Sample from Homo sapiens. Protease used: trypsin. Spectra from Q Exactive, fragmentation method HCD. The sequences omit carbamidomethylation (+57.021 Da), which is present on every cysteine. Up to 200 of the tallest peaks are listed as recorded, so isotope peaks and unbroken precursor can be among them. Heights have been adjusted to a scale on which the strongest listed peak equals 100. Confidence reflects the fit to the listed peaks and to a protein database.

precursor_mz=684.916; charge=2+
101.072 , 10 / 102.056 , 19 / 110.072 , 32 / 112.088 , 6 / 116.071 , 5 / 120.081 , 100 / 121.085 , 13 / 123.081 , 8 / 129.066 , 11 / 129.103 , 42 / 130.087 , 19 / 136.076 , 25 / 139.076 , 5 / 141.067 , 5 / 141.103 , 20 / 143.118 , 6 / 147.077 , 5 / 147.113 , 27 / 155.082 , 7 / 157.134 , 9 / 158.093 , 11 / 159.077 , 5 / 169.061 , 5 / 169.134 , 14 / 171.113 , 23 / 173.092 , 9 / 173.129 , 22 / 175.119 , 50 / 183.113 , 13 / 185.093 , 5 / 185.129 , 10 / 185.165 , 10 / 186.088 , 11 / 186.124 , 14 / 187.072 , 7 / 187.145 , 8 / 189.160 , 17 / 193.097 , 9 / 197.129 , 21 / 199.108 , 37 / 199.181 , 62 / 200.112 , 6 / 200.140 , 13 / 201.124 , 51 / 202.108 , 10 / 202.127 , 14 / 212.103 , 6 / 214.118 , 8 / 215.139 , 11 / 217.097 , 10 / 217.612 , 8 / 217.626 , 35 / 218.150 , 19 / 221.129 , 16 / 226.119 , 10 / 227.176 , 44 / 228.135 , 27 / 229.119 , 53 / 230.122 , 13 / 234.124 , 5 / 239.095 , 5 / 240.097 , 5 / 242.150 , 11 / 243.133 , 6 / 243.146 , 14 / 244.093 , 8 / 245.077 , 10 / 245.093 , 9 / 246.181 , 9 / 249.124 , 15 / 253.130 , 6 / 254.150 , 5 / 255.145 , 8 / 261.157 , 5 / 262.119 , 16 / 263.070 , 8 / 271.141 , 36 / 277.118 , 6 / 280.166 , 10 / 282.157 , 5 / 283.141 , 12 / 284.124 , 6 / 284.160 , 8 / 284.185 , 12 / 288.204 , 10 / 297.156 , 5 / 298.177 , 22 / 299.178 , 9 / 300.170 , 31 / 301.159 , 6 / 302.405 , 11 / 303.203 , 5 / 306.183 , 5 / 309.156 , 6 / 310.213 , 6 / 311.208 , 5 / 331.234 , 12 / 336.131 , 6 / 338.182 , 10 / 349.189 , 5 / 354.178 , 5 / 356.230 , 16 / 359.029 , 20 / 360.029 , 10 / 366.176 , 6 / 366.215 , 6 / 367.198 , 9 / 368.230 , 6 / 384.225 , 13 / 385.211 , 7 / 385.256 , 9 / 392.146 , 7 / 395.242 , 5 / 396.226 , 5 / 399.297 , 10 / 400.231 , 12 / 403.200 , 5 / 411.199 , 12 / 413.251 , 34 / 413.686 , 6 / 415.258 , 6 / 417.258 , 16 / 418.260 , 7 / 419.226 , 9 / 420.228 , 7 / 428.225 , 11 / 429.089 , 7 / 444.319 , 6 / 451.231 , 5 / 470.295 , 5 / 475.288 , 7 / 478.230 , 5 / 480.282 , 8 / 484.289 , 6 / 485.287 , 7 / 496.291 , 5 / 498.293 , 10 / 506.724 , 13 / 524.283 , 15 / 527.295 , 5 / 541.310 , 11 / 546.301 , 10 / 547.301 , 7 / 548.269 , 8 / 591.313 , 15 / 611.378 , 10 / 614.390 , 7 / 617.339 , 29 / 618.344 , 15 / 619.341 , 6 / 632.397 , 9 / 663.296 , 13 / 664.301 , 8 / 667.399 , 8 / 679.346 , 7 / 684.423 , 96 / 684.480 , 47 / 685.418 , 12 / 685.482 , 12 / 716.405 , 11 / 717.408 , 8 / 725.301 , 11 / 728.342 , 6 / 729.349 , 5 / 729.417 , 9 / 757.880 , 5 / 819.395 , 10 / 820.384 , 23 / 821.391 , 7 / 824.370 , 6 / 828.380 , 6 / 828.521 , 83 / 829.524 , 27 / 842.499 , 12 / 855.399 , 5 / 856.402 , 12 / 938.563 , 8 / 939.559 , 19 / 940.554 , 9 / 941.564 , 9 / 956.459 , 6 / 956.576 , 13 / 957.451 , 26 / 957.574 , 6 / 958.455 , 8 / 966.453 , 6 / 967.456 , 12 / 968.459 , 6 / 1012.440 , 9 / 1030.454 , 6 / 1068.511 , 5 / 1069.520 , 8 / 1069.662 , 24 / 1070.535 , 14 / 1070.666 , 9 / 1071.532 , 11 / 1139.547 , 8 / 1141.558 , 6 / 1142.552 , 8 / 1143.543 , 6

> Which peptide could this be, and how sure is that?
- GK[GG]LQPVSTILAK	99%

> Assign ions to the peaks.
imm(Q) at 101.072; y1-H2O+ at 129.103; y1-NH3+ at 130.087; y1+ at 147.113; y2-H2O+ at 200.140; y2-NH3+ at 201.124; y2-NH3+ iso1 at 202.127; y2+ at 218.150; b2-H2O+ at 282.157; b2-NH3+ at 283.141; internal PVS at 284.160; b2+ at 300.170; y3+ at 331.234; internal PVST at 385.211; a3+ at 385.256; b3-H2O+ at 395.242; b3-NH3+ at 396.226; b3+ at 413.251; internal STIL at 415.258; y4+ at 444.319; internal K[GG]LQ at 484.289; internal PVSTI at 498.293; b4-NH3+ at 524.283; b4+ at 541.310; internal PVSTIL at 611.378; y6-H2O+ at 614.390; y6+ at 632.397; y8+ at 828.521; y8+ iso1 at 829.524; y9-H2O+ at 938.563; y9-NH3+ at 939.559; y9-NH3+ iso1 at 940.554; y9-NH3+ iso2 at 941.564; y9+ at 956.576; y9+ iso1 at 957.574; y10+ at 1069.662; y10+ iso1 at 1070.666

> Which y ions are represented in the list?
y1, y2, y3, y4, y6, y8, y9 and y10.

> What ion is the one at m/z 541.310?
mz=541.310; ion=b4+; description=the first 4 residues (GKLQ), charge 1+

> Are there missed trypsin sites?
None.

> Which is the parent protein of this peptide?
Probable helicase with zinc finger domain (HELZ, P42694), residues 106 to 117.